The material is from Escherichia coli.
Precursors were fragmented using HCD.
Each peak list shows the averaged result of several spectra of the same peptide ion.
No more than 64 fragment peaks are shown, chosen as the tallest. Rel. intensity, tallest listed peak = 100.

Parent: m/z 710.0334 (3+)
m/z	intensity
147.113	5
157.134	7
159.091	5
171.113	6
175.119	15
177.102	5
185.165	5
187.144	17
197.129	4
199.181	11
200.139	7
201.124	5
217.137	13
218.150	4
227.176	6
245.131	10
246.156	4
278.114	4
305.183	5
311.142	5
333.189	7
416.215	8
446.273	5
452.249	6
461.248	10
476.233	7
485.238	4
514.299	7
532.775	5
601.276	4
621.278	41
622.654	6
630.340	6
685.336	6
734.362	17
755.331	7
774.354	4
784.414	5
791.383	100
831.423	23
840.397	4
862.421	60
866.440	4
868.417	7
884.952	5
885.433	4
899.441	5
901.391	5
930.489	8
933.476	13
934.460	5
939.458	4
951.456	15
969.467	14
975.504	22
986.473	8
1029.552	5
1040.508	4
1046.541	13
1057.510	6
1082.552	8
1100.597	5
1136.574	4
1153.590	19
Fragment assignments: y1+ +R = 175.12, y2+ +A = 246.16, y3+ +S = 333.19, y4+ +Q = 461.25, y5+ +C(+57.02) = 621.28, y5++ = 311.14, y6+ +I = 734.36, y7+ +G = 791.38, y8+ +A = 862.42, y9+ +L = 975.50, y10+ +A = 1046.54, b2+ +AK = 200.14, b6+ = 755.33, b7+ +I = 868.42, b8+ +T = 969.47, b8++ = 485.24, b9+ +L = 1082.55, b10+ +A = 1153.59, y7-NH3+ = 774.35, y16-NH3++ = 899.44, b8-H2O+ = 951.46, b8-H2O++ = 476.23, b9-H2O++ = 532.78, int. GI = 171.11, int. NY = 278.11
Putative peptide: AKNYYDITLALAGIC(+57.02)QSAR [0.99]
Modified residues: carbamidomethylation on C15
Theoretical neutral mass: 2127.0783 Da
Explained intensity: 61%